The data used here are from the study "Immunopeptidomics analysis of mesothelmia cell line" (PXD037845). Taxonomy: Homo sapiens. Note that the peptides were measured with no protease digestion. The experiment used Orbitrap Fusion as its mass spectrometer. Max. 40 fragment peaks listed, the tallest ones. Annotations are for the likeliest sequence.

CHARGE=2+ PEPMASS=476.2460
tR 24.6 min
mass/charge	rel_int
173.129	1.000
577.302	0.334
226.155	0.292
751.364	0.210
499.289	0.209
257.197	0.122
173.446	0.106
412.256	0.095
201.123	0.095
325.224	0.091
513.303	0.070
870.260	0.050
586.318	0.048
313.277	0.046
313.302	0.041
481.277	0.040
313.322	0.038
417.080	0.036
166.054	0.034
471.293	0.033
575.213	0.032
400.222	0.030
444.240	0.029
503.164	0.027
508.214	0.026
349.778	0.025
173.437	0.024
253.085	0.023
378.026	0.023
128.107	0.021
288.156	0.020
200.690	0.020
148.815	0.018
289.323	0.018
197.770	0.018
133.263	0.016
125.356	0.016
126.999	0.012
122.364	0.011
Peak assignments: 166.054 y1 | 253.085 y2 | 577.302 y5 | 751.364 y7 | 201.123 b2 | 288.156 b3 | 513.303 y5-CH4SO | 173.129 a2 | 226.155 internal PK | 325.224 internal PKV | 400.222 internal SSPK | 412.256 internal SPKV
Possible identities: {"SISSPKVSM(ox)": "likely, 75%", "another sequence or form": "long shot, 25%"}
Measured neutral mass: 950.477 Da